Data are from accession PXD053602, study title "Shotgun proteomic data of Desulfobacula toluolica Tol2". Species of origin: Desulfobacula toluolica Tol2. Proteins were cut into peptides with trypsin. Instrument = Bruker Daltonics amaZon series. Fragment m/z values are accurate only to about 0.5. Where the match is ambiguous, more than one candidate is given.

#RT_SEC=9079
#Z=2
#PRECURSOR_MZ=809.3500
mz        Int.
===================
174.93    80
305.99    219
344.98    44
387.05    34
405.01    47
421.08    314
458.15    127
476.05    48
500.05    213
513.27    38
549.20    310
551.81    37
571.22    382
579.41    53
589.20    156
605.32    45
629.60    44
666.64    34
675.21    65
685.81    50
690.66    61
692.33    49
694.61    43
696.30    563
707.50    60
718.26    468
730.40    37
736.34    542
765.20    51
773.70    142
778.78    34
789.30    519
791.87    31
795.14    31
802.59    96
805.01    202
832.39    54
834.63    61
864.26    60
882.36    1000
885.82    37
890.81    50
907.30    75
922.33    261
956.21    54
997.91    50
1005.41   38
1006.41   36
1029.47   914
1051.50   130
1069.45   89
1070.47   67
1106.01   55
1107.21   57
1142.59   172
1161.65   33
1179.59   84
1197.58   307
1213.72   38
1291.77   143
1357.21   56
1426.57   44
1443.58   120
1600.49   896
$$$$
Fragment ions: [(174.93, "y1"), (305.99, "y2"), (387.05, "b4-H2O"), (405.01, "b4"), (421.08, "y3"), (458.15, "b5-H2O"), (476.05, "b5"), (549.20, "y4"), (571.22, "b6-H2O"), (589.20, "b6"), (696.30, "y5"), (718.26, "b7-H2O"), (730.40, "y12(2+)"), (736.34, "b7"), (773.70, "y13(2+)"), (789.30, "b8-H2O"), (864.26, "y7-H2O"), (882.36, "y7"), (922.33, "b9"), (1029.47, "y8"), (1051.50, "b10-H2O"), (1069.45, "b10"), (1070.47, "b10+i"), (1142.59, "y9"), (1179.59, "b11-H2O"), (1197.58, "b11"), (1426.57, "b13-NH3"), (1443.58, "b13")]
Best hit: ASMDALFADFQDMR
Certainty: 99%
Mods: none; Theoretical neutral mass: 1616.6963 Da; Precursor error: -6.7 ppm; Precursor neutral mass: 1616.685 Da